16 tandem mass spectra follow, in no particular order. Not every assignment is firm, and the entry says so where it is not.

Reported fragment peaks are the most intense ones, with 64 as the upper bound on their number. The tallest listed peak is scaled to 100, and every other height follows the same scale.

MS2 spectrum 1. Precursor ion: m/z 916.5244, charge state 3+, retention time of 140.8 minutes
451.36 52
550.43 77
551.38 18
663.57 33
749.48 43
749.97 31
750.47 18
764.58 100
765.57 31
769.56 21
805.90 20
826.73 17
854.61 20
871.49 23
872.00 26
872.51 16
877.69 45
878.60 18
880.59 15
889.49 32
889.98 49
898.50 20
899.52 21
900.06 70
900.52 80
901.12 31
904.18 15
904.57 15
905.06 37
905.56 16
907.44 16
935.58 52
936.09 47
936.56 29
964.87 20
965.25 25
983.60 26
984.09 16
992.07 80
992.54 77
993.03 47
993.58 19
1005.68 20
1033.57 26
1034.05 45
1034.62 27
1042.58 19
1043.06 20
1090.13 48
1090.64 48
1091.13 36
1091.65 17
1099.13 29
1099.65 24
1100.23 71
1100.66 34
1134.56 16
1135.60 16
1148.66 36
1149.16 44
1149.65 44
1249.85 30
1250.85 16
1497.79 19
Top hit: (itraq8)-VISHIWDNNNPFQITLVK(itraq8) at M+1 (highly likely)
Modifications: an iTRAQ 8-plex tag on the N-terminus and an iTRAQ 8-plex tag on K18; Monoisotopic mass: 2745.5427 Da; Intensity explained: 37%; Bonds covered: 8 of 17
Labelled peaks:
764.58: y4
992.07: b14^2+
550.43: y2
451.36: y1
935.58: b13^2+
877.69: y5
749.48: b10^2+
1148.66: b17^2+
663.57: y3
765.57: y4 M+1
1249.85: y8
1099.13: b16^2+
1033.57: b15-18^2+
871.49: b12^2+
854.61: b5
1005.68: y6
1042.58: b15^2+
1497.79: b10
551.38: y2 M+1
878.60: y5 M+1
1250.85: y8 M+1

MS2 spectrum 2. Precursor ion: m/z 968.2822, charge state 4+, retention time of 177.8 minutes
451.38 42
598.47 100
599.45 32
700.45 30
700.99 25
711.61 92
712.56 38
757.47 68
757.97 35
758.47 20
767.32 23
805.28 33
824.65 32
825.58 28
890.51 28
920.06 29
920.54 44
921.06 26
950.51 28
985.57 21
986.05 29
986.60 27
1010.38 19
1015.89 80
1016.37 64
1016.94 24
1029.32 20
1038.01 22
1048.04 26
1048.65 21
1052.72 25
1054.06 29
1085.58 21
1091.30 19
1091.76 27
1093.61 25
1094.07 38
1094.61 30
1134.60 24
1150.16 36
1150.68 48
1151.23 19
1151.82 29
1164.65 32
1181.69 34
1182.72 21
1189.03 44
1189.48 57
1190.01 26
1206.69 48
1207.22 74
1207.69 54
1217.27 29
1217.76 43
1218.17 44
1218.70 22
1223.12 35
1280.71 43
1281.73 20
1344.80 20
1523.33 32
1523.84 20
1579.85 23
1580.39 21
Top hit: (itraq8)-RPLWLN(deam)WENPDIMSELLFQNNEIIFK(itraq8) at M+1 (about even); alternatively (itraq8)-RPLWLNWEN(deam)PDIMSELLFQNNEIIFK(itraq8) at M+1 (less likely)
Labelled peaks, assuming the first:
598.47: y2
711.61: y3
1015.89: y14^2+
1207.22: b17^2+
1150.68: b16^2+
920.54: b12^2+
1280.71: b18^2+
451.38: y1
712.56: y3 M+1
1094.07: b15^2+
757.97: b9^2+
1181.69: y7
599.45: y2 M+1
824.65: y4
1523.33: b22^2+
986.05: b13^2+
950.51: y13^2+
700.99: b8^2+
1579.85: b23^2+
1182.72: y7 M+1
1344.80: b19^2+

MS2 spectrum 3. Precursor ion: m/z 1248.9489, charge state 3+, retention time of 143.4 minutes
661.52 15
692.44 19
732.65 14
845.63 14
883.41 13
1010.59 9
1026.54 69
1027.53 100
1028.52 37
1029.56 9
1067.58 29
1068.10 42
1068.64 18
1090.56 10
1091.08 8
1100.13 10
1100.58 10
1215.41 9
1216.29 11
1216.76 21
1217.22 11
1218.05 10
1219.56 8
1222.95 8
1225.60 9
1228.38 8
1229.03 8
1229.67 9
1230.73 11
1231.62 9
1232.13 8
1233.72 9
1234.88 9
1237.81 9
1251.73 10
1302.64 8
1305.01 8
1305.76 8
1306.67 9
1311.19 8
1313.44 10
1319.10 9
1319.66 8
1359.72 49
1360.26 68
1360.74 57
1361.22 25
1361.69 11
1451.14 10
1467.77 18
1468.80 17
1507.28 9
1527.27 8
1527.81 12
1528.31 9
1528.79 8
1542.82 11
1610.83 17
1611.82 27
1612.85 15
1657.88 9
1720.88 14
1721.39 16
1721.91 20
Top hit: (itraq8)-GSLVALGFSDGQEARPEDIGWLN(deam)GYNETTGER at M+1 (more likely than not)
Labelled peaks:
1026.54: y9
1359.72: b23^2+
1067.58: b18^2+
692.44: y6
1610.83: y14
661.52: b4
732.65: b5
1720.88: b30^2+
845.63: b6
1251.73: b10
1233.72: b10-18
1305.01: y23^2+

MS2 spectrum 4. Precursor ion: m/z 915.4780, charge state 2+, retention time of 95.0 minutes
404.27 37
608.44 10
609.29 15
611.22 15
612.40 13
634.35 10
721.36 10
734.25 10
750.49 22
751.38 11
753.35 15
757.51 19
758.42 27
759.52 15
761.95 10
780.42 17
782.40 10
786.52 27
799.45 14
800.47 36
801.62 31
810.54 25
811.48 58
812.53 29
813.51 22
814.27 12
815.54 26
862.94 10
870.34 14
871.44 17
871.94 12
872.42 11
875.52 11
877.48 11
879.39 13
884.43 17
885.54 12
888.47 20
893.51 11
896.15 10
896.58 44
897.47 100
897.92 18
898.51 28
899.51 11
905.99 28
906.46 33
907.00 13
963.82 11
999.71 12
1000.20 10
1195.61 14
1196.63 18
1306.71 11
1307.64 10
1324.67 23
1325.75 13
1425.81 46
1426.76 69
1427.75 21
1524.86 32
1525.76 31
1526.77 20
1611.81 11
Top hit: (itraq8)-VTQ(deam)GTTSVVQSFNR at M+1 (less likely); alternatively (itraq8)-VTQ(deam)GTTSVVQ(deam)SFNR (less likely); alternatively (itraq8)-VTQ(deam)GTTSVVQSFN(deam)R (less likely)
Labelled peaks, assuming the first:
1425.81: y13
404.27: b1
906.46: parent-18^2+
1324.67: y12
750.49: y6
1195.61: y11
1325.75: y12 M+1
875.52: b6-18
751.38: y6 M+1
893.51: b6
1306.71: b10 or y12-18
634.35: b3

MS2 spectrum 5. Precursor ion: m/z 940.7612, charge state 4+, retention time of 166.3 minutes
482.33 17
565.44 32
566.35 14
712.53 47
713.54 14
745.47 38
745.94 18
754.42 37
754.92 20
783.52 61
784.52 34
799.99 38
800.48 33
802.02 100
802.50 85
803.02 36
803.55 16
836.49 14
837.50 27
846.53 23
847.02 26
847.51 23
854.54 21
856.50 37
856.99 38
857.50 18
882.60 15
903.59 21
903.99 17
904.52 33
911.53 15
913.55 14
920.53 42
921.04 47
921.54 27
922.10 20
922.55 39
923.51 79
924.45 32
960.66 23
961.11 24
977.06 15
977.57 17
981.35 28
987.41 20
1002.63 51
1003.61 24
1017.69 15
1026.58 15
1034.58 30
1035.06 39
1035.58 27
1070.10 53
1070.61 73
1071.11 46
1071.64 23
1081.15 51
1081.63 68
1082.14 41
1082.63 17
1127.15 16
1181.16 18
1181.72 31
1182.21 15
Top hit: (itraq8)-SGLIEVVSTSETIADIQLNSSNVAATAAFNK(itraq8) at M+1 (about even); alternatively (itraq8)-SGLIEVVSTSETIADIQLNSSN(deam)VAATAAFNK(itraq8) (less likely); alternatively (itraq8)-SGLIEVVSTSETIADIQLN(deam)SSNVAATAAFNK(itraq8) (less likely); alternatively (itraq8)-SGLIEVVSTSETIADIQ(deam)LNSSNVAATAAFNK(itraq8) (less likely)
Labelled peaks, assuming the first:
783.52: y4
1070.10: y18^2+
1081.15: b18^2+
1002.63: b7
712.53: y3
920.53: y15^2+
784.52: y4 M+1
565.44: y2
1181.72: b20^2+
1034.58: y17^2+
1003.61: b7 M+1
960.66: b16^2+
854.54: y5
903.59: b6
903.99: b15^2+
1026.58: y7
977.06: y16^2+
836.49: y5-18
713.54: y3 M+1
566.35: y2 M+1

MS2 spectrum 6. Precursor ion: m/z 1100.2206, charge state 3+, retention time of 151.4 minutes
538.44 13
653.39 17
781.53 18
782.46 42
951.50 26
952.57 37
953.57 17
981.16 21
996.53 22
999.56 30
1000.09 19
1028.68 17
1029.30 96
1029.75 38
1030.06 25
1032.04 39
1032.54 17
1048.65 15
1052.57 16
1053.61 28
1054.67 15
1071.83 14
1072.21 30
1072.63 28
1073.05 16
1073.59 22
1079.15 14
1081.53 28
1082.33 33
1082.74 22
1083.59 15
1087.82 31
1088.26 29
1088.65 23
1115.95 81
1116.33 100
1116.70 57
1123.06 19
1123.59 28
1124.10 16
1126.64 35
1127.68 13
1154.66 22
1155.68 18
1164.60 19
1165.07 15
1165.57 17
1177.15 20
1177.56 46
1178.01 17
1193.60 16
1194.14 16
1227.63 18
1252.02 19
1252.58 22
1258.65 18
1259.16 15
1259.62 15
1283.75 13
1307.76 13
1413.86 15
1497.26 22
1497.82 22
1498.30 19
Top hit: (itraq8)-YFPDVTVTWEVDGTTQTTGIEN(deam)SK(itraq8) at M+1 (about even); alternatively (itraq8)-YFPDVTVTWEVDGTTQ(deam)TTGIEN(deam)SK(itraq8) (less likely)
A deamidated peptide is hard to tell from a heavier isotope of the unmodified one.
Labelled peaks, assuming the first:
782.46: y4
952.57: y6
1126.64: b7
999.56: a6 or b15-18^2+
1053.61: y7
1072.63: b16^2+
1154.66: y8
1123.06: b17^2+
1164.60: b18-18^2+
1155.68: y8 M+1
1258.65: b20^2+
953.57: y6 M+1
653.39: y3
1413.86: b9
1054.67: y7 M+1
1127.68: b7 M+1
538.44: y2

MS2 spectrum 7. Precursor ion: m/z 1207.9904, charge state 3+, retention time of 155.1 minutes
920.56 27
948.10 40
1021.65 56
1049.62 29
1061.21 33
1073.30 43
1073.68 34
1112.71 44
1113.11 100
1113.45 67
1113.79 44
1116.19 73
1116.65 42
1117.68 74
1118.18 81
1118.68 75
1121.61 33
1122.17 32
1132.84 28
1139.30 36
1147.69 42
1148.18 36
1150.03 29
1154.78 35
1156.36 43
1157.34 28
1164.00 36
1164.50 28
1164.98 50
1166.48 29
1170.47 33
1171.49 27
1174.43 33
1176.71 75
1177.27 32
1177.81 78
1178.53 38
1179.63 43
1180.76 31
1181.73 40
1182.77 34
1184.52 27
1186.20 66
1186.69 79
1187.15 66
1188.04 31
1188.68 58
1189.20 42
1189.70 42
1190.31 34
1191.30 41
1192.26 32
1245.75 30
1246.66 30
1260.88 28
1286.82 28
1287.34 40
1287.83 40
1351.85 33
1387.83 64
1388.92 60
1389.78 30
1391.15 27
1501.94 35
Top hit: (itraq8)-M(ox)ALN(deam)LWPVPHGLEDLLNPIGVTGSNPNK(itraq8) (less likely)
Labelled peaks:
1118.18: b17^2+
1177.81: y9
1387.83: y11
1388.92: y11 M+1
1188.68: y20^2+
1021.65: y7
1147.69: b7
948.10: b14^2+
1501.94: y12
1351.85: b22^2+
1061.21: b16^2+
1166.48: b18^2+
1286.82: y22^2+
920.56: y6

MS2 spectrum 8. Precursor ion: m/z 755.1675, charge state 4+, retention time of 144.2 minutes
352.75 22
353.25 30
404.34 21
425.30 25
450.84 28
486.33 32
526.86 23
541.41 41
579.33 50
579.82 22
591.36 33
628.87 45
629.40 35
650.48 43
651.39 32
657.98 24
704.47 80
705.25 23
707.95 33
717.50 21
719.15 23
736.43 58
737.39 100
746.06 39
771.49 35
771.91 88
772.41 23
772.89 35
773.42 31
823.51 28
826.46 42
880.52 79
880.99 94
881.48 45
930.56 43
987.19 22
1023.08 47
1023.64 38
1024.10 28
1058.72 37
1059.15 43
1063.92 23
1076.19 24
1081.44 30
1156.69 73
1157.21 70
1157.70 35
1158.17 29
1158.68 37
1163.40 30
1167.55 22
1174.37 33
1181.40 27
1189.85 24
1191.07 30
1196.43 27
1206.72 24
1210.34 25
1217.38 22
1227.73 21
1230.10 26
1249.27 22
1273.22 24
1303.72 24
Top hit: (itraq8)-VHYPVAWVNTMVFDFK(itraq8)GQLR at M+2 (highly likely); alternatively (itraq8)-VHYPVAWVN(deam)TMVFDFK(itraq8)GQLR at M+1 (less likely)
A deamidated peptide is hard to tell from a heavier isotope of the unmodified one.
Modifications: an iTRAQ 8-plex tag on the N-terminus and an iTRAQ 8-plex tag on K16; Monoisotopic mass: 3014.6414 Da; Intensity explained: 32%; Bonds covered: 12 of 19
Labelled peaks, assuming the first:
704.47: b3
880.52: y12^2+
1156.69: y17^2+
736.43: b10^2+
579.33: b7^2+
1023.08: y14^2+
628.87: b8^2+
541.41: b2
1058.72: y15^2+
486.33: b6^2+
773.42: y10^2+
823.51: y11^2+
450.84: b5^2+
657.98: y8^2+
526.86: y6^2+
352.75: b3^2+
1167.55: y7
404.34: b1

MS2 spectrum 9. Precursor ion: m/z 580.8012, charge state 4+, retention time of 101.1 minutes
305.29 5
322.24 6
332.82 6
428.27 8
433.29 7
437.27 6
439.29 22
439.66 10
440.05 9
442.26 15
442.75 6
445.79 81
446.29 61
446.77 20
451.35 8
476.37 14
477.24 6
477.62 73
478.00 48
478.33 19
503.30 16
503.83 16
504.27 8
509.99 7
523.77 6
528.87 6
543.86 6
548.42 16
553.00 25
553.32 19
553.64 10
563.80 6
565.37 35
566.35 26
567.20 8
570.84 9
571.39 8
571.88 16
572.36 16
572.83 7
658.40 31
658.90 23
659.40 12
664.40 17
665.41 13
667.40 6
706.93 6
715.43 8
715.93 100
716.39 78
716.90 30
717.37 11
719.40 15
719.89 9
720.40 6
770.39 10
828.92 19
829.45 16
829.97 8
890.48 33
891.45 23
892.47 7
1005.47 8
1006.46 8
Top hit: GLHEFDALK(itraq8)DPEVNEFR (almost certain)
Modifications: an iTRAQ 8-plex tag on K9; Monoisotopic mass: 2319.1802 Da; Intensity explained: 45%; Bonds covered: 9 of 16
Labelled peaks:
715.93: b10^2+
445.79: y7^2+
477.62: b10^3+
565.37: y4
890.48: y7
658.40: b9^2+
891.45: y7 M+1
553.32: b12^3+
828.92: b12^2+
664.40: y5
503.30: y8^2+
719.40: y9^2+
442.26: b8^2+
770.39: b7
451.35: y3
1005.47: y8
437.27: b4
322.24: y2
332.82: y5^2+
706.93: b10-18^2+
305.29: y2-17

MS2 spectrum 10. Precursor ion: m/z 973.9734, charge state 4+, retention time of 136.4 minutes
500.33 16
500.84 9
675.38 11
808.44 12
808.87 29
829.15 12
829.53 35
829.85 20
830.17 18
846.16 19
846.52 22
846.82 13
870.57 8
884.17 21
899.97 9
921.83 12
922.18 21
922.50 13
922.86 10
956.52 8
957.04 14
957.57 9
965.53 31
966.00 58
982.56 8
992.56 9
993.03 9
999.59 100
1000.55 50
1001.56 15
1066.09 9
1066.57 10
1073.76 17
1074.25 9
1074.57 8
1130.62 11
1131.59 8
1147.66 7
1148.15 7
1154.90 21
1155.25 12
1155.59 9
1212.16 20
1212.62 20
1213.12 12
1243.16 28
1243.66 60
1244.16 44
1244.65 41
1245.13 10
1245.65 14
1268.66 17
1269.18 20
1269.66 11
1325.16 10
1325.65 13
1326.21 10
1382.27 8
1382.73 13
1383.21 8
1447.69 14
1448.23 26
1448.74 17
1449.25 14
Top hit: (itraq8)-ADN(deam)NFNK(itraq8)EQQNAFYEILNMPNLNEEQR (less likely); alternatively (itraq8)-ADNN(deam)FNK(itraq8)EQQNAFYEILNMPNLNEEQR (less likely); alternatively (itraq8)-ADNNFN(deam)K(itraq8)EQQNAFYEILNMPNLNEEQR (less likely); alternatively (itraq8)-ADNNFNK(itraq8)EQQ(deam)NAFYEILNMPNLNEEQR (less likely)
The peaks do not settle the modification site.
Labelled peaks, assuming the first:
999.59: y8
1000.55: y8 M+1
1212.16: b15^2+
1268.66: b16^2+
500.33: y8^2+
1447.69: b19^2+ or y21-18^2+
957.04: b11^2+
1325.65: b17^2+
1130.62: y9
675.38: y5
899.97: b10^2+
1066.09: b13^2+
992.56: b12^2+
1131.59: y9 M+1
1382.27: b18^2+
1147.66: b14^2+

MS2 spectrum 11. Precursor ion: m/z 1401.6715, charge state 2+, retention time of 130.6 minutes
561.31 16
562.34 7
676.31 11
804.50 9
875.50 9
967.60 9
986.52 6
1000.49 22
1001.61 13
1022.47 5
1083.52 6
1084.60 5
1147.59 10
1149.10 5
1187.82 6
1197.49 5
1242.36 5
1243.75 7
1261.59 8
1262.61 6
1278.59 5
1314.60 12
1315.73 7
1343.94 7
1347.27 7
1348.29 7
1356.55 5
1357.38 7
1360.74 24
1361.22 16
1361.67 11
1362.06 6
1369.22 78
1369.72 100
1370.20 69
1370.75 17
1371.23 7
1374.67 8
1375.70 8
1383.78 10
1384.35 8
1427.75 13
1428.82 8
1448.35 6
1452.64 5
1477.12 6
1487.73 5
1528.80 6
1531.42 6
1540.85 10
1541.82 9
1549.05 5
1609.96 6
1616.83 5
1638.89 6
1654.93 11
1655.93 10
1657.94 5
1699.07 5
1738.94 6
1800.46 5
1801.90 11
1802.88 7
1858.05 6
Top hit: (itraq8)-EQQNAFYEILNM(ox)PNLN(deam)EEQR at M+1 (highly likely)
Modifications: an iTRAQ 8-plex tag on the N-terminus, oxidation on M12 and deamidation on N16; Monoisotopic mass: 2800.3281 Da; Intensity explained: 32%; Bonds covered: 12 of 19
Labelled peaks:
1000.49: y8
561.31: y4
1001.61: y8 M+1
1427.75: b9
1314.60: b8
1654.93: b11
1801.90: b12
676.31: y5
1655.93: b11 M+1
1540.85: b10
1147.59: y9
875.50: b5
1541.82: b10 M+1
804.50: b4
1374.67: y11
1428.82: b9 M+1
1375.70: y11 M+1
1261.59: y10
1315.73: b8 M+1
562.34: b2
1802.88: b12 M+1
1262.61: y10 M+1
1022.47: b6
1487.73: y12
1616.83: y13

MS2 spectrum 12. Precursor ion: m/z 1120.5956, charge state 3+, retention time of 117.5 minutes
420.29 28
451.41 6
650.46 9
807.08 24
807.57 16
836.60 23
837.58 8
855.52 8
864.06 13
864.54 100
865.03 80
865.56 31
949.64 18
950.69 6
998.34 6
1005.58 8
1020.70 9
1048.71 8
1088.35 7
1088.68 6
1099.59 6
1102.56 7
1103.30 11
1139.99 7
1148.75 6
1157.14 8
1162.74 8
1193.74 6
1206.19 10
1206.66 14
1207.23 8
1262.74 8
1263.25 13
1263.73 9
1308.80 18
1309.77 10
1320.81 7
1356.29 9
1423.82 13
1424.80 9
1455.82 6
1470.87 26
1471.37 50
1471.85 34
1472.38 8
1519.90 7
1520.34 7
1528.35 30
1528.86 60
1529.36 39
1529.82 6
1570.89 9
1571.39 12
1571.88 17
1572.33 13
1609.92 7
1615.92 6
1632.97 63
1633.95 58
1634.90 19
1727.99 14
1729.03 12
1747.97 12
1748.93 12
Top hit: (itraq8)-N(deam)GFIQSLK(itraq8)DDPSQSANVLGEAQK(itraq8) (highly likely); alternatively (itraq8)-NGFIQ(deam)SLK(itraq8)DDPSQSANVLGEAQK(itraq8) (less likely)
The peaks do not settle the modification site.
Modifications: an iTRAQ 8-plex tag on the N-terminus, deamidation on N1, an iTRAQ 8-plex tag on K8 and an iTRAQ 8-plex tag on K23; Monoisotopic mass: 3358.8137 Da; Intensity explained: 42%; Bonds covered: 10 of 22
Labelled peaks, assuming the first:
864.54: b10^2+
1632.97: y13
1633.95: y13 M+1
420.29: b1
1470.87: y22^2+
807.08: b9^2+
836.60: y5
949.64: y6
1727.99: b10
1748.93: y14 M+1
1729.03: b10 M+1
1747.97: y14
1206.19: b17^2+
1020.70: b13^2+
650.46: y3
1162.74: y8
1048.71: y7
1262.74: b18^2+
1320.81: y10
1099.59: b15^2+
950.69: y6 M+1
451.41: y1
1615.92: y13-17

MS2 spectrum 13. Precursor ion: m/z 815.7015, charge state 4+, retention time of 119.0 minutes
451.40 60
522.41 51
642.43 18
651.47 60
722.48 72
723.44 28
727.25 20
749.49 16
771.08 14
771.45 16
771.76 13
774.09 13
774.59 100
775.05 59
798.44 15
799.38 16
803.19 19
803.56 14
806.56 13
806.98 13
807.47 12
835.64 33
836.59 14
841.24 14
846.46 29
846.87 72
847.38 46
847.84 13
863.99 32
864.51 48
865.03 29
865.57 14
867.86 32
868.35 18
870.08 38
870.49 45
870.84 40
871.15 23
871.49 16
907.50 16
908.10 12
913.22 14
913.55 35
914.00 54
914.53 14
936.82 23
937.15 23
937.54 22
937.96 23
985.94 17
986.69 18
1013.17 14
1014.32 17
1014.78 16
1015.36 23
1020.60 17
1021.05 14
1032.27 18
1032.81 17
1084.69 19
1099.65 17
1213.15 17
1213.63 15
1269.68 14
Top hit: (itraq8)-N(deam)GFIQSLK(itraq8)DDPSQSANLLAEAK(itraq8) (highly likely); alternatively (itraq8)-NGFIQ(deam)SLK(itraq8)DDPSQSANLLAEAK(itraq8) (less likely)
The peaks do not settle the modification site.
Modifications: an iTRAQ 8-plex tag on the N-terminus, deamidation on N1, an iTRAQ 8-plex tag on K8 and an iTRAQ 8-plex tag on K22; Monoisotopic mass: 3258.7864 Da; Intensity explained: 28%; Bonds covered: 11 of 21
Labelled peaks, assuming the first:
722.48: y4
651.47: y3
451.40: y1
522.41: y2
864.51: b10^2+
835.64: y5
723.44: y4 M+1
1213.15: b17^2+
1020.60: b13^2+
1099.65: b15^2+
749.49: b8^2+
913.22: b11^2+
836.59: y5 M+1
1269.68: b18^2+
806.98: b9^2+

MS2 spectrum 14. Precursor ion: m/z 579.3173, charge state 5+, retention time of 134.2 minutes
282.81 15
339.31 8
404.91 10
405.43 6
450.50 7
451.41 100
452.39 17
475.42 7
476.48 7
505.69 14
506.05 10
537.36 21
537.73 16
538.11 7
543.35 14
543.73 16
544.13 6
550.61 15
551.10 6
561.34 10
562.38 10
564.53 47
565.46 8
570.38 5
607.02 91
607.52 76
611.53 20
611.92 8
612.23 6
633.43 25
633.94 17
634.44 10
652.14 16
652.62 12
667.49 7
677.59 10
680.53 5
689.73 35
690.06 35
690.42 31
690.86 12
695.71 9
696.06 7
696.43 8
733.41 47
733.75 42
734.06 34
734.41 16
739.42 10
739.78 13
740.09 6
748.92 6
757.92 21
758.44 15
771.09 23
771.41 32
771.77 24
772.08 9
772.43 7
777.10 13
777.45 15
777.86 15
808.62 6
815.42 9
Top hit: (itraq8)-IITHPNFN(deam)GNTLDNDIMLIK(itraq8) (less likely); alternatively (itraq8)-IITHPN(deam)FNGNTLDNDIMLIK(itraq8) (less likely); alternatively (itraq8)-IITHPNFNGN(deam)TLDNDIMLIK(itraq8) (less likely)
The peaks do not settle the modification site.
Labelled peaks, assuming the first:
451.41: y1
564.53: y2 or b7^2+
690.06: y9^2+
757.92: b11^2+
452.39: y1 M+1
282.81: y2^2+
404.91: y4^2+
677.59: y3
808.62: y4

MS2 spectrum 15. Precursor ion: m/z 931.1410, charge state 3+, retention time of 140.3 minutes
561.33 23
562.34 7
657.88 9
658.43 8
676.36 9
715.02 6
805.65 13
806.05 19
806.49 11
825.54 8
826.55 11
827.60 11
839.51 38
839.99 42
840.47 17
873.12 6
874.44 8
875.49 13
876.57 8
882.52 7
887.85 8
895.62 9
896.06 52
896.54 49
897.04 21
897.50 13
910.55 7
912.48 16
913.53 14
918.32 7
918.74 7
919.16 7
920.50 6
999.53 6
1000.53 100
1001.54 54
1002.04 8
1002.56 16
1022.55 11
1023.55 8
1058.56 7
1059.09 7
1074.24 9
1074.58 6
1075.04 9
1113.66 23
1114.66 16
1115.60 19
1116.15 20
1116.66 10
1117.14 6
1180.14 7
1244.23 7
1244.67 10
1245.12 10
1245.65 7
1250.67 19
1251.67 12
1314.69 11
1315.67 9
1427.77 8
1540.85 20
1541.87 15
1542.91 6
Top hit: (itraq8)-EQQNAFYEILHLPNLN(deam)EEQR at M+1 (more likely than not); alternatively (itraq8)-EQQNAFYEILHLPN(deam)LN(deam)EEQR (less likely); alternatively (itraq8)-EQQN(deam)AFYEILHLPNLN(deam)EEQR (less likely)
Labelled peaks, assuming the first:
1000.53: y8
896.06: b12^2+
839.51: b11^2+
1113.66: y9
561.33: y4
1540.85: b10
1250.67: y10
1114.66: y9 M+1
1541.87: b10 M+1
875.49: b5
1251.67: y10 M+1
1314.69: b8
1022.55: b6
1244.67: b18^2+
676.36: y5
1315.67: b8 M+1
876.57: b5 M+1
1427.77: b9
1023.55: b6 M+1
1180.14: b17^2+

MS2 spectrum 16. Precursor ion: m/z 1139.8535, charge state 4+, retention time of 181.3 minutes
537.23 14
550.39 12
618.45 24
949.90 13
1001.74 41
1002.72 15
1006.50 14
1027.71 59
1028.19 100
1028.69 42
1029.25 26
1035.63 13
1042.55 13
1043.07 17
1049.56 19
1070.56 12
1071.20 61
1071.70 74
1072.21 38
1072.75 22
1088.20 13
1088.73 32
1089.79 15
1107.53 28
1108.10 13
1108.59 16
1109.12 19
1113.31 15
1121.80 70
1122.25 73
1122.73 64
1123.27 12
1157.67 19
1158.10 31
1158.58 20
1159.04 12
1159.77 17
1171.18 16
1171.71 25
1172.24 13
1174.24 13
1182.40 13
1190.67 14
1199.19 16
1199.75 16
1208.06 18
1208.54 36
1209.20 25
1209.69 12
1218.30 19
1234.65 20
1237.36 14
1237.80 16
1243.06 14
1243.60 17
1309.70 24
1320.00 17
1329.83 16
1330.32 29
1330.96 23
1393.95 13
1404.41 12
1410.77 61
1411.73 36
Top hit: (itraq8)-SLLSTGDEN(deam)STPGDAFGEMVTSPLTQLTLQASPLQIVK(itraq8) at M+1 (more likely than not); alternatively (itraq8)-SLLSTGDEN(deam)STPGDAFGEMVTSPLTQ(deam)LTLQASPLQIVK(itraq8) (less likely)
Labelled peaks, assuming the first:
1121.80: y18^2+
1071.20: y17^2+
1410.77: b11
1027.71: y16^2+
1001.74: y6
1208.54: b21^2+
1411.73: b11 M+1
1088.73: y7
1107.53: b8
1309.70: b10
618.45: b3
1157.67: b20^2+
1159.77: y8
1329.83: y22^2+
1171.18: y19^2+
1199.19: b21-18^2+
1002.72: y6 M+1
1089.79: y7 M+1
1108.10: b19^2+
550.39: y2

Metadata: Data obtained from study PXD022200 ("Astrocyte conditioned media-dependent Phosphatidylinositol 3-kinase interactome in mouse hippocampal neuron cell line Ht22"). Species of origin: Mus musculus. The study asks which proteins bind neuronal PI3K in response to astrocyte-secreted signals. The sample: strain: Ht22; material: cells; extract: PI3K p85 immunoprecipitate; mixed channels: astrocyte conditioned media x3, cell-free media x3, blocking-peptide negative control. Digestion: trypsin. Peptides were fragmented with CID and the spectra were recorded on Orbitrap Fusion. Fragment tolerance: 0.5 m/z.